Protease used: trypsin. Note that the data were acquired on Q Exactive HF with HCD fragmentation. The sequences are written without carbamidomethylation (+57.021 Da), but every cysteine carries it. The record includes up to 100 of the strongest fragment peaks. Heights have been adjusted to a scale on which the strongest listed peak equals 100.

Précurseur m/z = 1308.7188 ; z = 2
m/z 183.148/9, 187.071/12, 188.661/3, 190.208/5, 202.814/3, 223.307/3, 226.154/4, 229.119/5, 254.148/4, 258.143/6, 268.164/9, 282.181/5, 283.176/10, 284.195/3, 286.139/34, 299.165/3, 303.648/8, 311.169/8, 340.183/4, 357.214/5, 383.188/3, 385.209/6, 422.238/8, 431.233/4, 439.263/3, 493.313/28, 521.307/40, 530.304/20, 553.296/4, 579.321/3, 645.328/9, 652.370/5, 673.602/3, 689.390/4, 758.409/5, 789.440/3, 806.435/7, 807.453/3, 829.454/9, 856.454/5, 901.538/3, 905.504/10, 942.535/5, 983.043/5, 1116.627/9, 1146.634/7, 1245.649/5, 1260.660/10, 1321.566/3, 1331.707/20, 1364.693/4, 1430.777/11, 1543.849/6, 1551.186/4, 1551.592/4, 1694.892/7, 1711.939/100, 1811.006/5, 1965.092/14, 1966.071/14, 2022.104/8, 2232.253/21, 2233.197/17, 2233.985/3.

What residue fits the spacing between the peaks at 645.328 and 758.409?
The difference is 113.081, which corresponds to leucine or isoleucine (L/I), residue mass 113.084.

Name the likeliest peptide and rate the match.
GEVVPLGPGVPALVANGFLALDVAANR (prob. 90%)

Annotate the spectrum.
* 187.071 = b(2)
* 229.119 = internal EV
* 254.148 = internal PGV
* 258.143 = a(3)
* 268.164 = internal PLG
* 282.181 = internal PAL
* 284.195 = internal ALV
* 286.139 = b(3)
* 311.169 = internal GPGV
* 357.214 = a(4)
* 385.209 = b(4)
* 422.238 = internal PLGPG
* 431.233 = y(4)
* 521.307 = internal PLGPGV
* 530.304 = y(5)
* 645.328 = y(6)
* 652.370 = b(7)
* 758.409 = y(7)
* 806.435 = b(9)
* 829.454 = y(8)
* 905.504 = b(10)
* 942.535 = y(9)
* 983.043 = y(20)^2
* 1116.627 = y(23)^2
* 1146.634 = y(11)
* 1260.660 = y(12)
* 1331.707 = y(13)
* 1430.777 = y(14)
* 1543.849 = y(15)
* 1694.892 = y(17)-17
* 1711.939 = y(17)
* 1811.006 = y(18)
* 1965.092 = y(20)
* 2022.104 = y(21)
* 2232.253 = y(23)

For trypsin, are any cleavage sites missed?
There are none.